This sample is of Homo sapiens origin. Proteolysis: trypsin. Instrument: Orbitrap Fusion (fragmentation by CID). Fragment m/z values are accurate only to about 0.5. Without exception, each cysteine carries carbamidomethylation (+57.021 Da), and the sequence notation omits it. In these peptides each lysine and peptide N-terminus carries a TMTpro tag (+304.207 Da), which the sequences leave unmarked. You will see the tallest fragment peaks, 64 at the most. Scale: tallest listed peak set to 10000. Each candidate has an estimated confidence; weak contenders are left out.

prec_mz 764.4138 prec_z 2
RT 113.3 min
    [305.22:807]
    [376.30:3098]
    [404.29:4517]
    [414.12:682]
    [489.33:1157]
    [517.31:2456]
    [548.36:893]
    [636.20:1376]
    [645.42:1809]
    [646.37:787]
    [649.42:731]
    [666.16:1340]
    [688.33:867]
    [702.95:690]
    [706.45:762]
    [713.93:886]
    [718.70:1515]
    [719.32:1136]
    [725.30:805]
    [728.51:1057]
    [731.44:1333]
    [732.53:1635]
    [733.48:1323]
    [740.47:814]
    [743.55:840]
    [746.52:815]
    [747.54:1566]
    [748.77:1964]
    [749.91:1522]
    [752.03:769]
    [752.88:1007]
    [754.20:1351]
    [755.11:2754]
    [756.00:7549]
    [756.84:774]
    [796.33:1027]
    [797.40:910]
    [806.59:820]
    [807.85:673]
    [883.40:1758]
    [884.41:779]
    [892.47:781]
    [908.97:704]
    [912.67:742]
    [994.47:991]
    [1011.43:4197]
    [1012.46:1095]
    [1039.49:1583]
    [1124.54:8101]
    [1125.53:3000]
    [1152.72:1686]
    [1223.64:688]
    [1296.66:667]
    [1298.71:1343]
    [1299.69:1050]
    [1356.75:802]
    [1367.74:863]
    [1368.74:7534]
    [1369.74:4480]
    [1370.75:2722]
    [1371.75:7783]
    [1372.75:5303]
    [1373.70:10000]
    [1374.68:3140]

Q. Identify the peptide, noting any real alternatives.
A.
- VIQSCFLSNR (99%)

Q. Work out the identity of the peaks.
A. 376.30: a1+, 404.29: b1+, 489.33: a2+ or y4+, 517.31: b2+, 636.20: y5+, 645.42: b3+, 646.37: b3+ 13C, 732.53: b4+, 796.33: y6+, 883.40: y7+, 884.41: y7+ 13C, 892.47: b5+, 994.47: y8-NH3+, 1011.43: y8+, 1012.46: y8+ 13C, 1039.49: b6+, 1124.54: y9+, 1125.53: y9+ 13C, 1152.72: b7+

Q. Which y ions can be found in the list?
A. y5, y6, y7, y8 and y9.

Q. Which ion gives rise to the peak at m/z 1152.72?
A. The peak at m/z 1152.72 comes from b7+, that is, the first 7 residues (VIQSCFL), charge 1+.

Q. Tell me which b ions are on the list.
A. b1, b2, b3, b4, b5, b6 and b7.

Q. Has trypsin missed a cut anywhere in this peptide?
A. No.